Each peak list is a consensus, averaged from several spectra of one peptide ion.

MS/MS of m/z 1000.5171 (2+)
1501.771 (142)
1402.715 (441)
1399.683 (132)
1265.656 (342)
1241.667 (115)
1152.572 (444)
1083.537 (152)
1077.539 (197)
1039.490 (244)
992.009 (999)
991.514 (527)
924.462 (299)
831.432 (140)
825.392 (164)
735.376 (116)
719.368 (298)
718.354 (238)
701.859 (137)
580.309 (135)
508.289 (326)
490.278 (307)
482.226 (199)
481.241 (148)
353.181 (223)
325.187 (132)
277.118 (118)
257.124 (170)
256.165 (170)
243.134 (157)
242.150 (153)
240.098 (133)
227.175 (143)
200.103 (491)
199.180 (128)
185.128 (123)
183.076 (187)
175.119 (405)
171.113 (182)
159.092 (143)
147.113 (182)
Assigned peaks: 175.12 -> y1, 508.29 -> y4, 825.39 -> y7, 924.46 -> y8, 1039.49 -> y9, 1152.57 -> y10, 1265.66 -> y11, 1402.72 -> y12, 701.86 -> y12(2+), 1501.77 -> y13, 257.12 -> b2, 735.38 -> b6, 490.28 -> y4-18, 240.10 -> b2-17, 353.18 -> b3-17, 481.24 -> b4-18, 482.23 -> b4-17, 580.31 -> b5-18, 718.35 -> b6-17, 831.43 -> b7-17, 991.51 -> precursor-18(2+), 992.01 -> precursor-17(2+), 171.11 -> int. VA, 199.18 -> int. LL-28, 227.18 -> int. LL, 242.15 -> int. QL, 243.13 -> int. LE
Leading candidate: QQLEVHLLDVAMDLYGR (confidence 99%)
Mods: none
Formula: C88H142N24O27S
Theoretical neutral mass: 1999.0197 Da
Share of listed intensity explained: 74%
Bond coverage: 10 of 16
Protein match: Bifunctional riboflavin kinase/FMN adenylyltransferase (ribF, P0AG40)

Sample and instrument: The sample comes from Escherichia coli. The spectra were recorded with HCD fragmentation.